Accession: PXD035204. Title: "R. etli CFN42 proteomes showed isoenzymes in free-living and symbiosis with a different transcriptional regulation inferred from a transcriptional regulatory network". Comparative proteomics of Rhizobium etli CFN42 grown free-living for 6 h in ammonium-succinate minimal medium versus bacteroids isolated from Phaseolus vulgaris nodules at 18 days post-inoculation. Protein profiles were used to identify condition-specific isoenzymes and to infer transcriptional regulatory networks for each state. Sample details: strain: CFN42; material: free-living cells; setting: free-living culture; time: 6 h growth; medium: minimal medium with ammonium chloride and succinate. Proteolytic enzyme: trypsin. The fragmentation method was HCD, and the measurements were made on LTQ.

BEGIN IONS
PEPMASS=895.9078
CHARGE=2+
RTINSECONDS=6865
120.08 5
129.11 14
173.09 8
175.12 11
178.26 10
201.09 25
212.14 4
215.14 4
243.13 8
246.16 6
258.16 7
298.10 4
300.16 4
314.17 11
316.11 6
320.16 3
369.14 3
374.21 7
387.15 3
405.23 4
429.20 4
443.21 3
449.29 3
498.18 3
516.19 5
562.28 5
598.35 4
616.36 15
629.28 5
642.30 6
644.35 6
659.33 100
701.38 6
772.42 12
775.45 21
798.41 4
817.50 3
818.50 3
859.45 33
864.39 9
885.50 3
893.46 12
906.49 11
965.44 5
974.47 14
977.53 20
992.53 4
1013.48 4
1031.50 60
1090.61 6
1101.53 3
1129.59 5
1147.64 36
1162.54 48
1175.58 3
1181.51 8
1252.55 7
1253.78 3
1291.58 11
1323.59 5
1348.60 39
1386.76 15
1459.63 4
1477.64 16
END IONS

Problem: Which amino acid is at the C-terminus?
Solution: Arginine (R)

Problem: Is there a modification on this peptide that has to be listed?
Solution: No.

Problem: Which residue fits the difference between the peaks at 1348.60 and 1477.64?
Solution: The gap equals 129.04 and corresponds to glutamate (E), which has a residue mass of 129.04.

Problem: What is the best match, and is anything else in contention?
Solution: AEIEGEMGDSLPGMQAR
Confidence: 99%

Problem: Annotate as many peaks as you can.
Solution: 173.09 (a2) | 175.12 (y1) | 201.09 (b2) | 215.14 (int EI-CO) | 243.13 (int EI) | 246.16 (y2) | 298.10 (int EGE-H2O) | 300.16 (int IEG) | 314.17 (b3) | 316.11 (int EGE) | 374.21 (y3) | 429.20 (int EIEG) | 443.21 (b4) | 562.28 (y5) | 629.28 (b6) | 642.30 (y6-NH3) | 659.33 (y6) | 772.42 (y7) | 859.45 (y8) | 974.47 (y9) | 1031.50 (y10) | 1162.54 (y11) | 1291.58 (y12) | 1348.60 (y13) | 1459.63 (y14-H2O) | 1477.64 (y14)